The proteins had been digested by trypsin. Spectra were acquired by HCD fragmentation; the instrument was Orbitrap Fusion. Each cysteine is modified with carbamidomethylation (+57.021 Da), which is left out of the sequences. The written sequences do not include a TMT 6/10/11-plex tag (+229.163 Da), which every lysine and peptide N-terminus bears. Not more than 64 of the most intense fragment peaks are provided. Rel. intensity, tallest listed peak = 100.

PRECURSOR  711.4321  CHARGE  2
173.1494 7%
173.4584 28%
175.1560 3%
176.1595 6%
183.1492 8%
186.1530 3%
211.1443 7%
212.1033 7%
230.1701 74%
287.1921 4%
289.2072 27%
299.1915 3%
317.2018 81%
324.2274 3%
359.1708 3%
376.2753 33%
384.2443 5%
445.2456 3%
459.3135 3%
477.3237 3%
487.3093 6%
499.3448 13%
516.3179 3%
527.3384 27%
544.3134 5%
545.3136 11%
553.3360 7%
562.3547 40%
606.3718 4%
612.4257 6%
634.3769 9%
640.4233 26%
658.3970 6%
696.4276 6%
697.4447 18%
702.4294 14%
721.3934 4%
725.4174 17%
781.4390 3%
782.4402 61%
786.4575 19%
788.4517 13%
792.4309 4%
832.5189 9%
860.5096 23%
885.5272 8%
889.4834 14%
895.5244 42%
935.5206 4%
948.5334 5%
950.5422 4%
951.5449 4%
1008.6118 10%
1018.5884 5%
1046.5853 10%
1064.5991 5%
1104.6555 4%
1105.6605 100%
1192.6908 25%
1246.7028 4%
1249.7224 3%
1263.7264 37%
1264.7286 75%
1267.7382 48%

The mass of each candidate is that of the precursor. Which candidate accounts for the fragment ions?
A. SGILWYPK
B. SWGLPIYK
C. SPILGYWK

Answer: C (SPILGYWK). For the b and y ions, the match counts are 7 for A, 5 for B and 14 for C.

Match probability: 0.99
What each peak is: 376.2753 y1 | 562.3547 y2 | 725.4174 y3 | 782.4402 y4 | 895.5244 y5 | 1008.6118 y6 | 1105.6605 y7 | 553.3360 y7++ | 317.2018 b1 | 527.3384 b3 | 640.4233 b4 | 697.4447 b5 | 860.5096 b6 | 1046.5853 b7 | 289.2072 a1 | 499.3448 a3 | 612.4257 a4 | 832.5189 a6 | 1018.5884 a7 | 702.4294 precursor-H2O++ | 183.1492 int. PI-CO | 211.1443 int. PI | 324.2274 int. PIL | 544.3134 int. PILGY | 230.1701 cleaved tag
Likely interfering peptide: SLDIQVPNFPADETK [z=3] - 477.3237 y2 | 545.3136 b3 | 658.3970 b4 | 721.3934 y4 | 786.4575 b5 | 792.4309 y5 | 885.5272 b6 | 889.4834 y6